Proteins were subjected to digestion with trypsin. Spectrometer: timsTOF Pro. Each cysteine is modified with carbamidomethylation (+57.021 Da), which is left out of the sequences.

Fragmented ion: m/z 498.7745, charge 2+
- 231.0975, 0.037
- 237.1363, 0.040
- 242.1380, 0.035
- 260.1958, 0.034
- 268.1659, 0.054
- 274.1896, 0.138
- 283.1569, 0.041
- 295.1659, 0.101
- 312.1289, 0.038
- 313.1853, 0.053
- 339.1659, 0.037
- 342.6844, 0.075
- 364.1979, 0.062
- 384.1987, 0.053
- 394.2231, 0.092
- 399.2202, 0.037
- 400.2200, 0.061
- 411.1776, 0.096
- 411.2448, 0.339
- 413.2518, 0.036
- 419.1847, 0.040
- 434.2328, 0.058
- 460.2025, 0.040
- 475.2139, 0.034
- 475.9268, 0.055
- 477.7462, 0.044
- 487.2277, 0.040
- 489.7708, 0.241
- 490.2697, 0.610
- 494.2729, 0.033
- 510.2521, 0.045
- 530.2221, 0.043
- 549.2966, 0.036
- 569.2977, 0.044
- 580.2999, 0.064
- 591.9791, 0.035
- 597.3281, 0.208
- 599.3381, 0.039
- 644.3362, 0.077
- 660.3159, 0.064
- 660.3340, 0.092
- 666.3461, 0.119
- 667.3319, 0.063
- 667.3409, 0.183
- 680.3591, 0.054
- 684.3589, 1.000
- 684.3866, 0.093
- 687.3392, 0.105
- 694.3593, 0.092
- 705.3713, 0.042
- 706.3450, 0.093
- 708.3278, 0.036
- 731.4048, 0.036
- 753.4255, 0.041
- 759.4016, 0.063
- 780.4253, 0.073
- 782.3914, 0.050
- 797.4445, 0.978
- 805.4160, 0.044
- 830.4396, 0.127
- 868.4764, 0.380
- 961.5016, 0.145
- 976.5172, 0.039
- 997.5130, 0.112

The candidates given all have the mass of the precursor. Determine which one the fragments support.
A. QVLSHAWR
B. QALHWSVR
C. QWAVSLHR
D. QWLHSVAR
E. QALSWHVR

E.

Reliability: almost certain
Fragment matches:
y5 684.3589
y6 797.4445
y7 868.4764
y3 411.2448
parent-18(2+) 489.7708
y4 597.3281
y2 274.1896
y5-18 666.3461
internal-SWH 411.1776
y3-17 394.2231
y5(2+) 342.6844
y6-17 780.4253
y4-17 580.2999
y5-17 667.3319
b4 400.2200
b3 313.1853
internal-HV 237.1363
y6(2+) 399.2202